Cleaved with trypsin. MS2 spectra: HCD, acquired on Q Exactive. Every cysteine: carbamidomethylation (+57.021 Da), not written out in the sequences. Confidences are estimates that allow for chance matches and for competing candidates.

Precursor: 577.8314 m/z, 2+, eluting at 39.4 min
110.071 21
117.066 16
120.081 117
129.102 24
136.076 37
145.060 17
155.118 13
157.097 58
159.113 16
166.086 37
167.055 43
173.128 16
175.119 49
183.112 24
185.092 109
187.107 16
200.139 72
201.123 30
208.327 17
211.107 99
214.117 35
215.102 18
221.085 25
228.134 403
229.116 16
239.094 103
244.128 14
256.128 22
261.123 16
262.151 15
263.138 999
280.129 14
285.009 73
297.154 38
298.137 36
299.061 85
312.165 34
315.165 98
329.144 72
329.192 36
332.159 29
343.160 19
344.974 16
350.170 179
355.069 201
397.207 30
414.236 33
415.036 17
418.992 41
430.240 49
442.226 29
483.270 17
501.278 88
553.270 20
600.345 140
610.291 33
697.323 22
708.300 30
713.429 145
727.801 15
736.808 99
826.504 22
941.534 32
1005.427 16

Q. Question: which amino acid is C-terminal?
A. The residue is arginine (R).

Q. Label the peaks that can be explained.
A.
- y1 +R, 175.12
- y3 +PG, 329.19
- y4 +T, 430.24
- y5 +A, 501.28
- y6 +V, 600.35
- y7 +L, 713.43
- y8 +I, 826.50
- y9 +D, 941.53
- b3 +GGV, 214.12
- b4 +D, 329.14
- b5 +I, 442.23
- y3-17, 312.17
- y5-18, 483.27
- a5, 414.24

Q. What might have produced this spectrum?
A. GGVDILVATPGR
Conf.: 0.99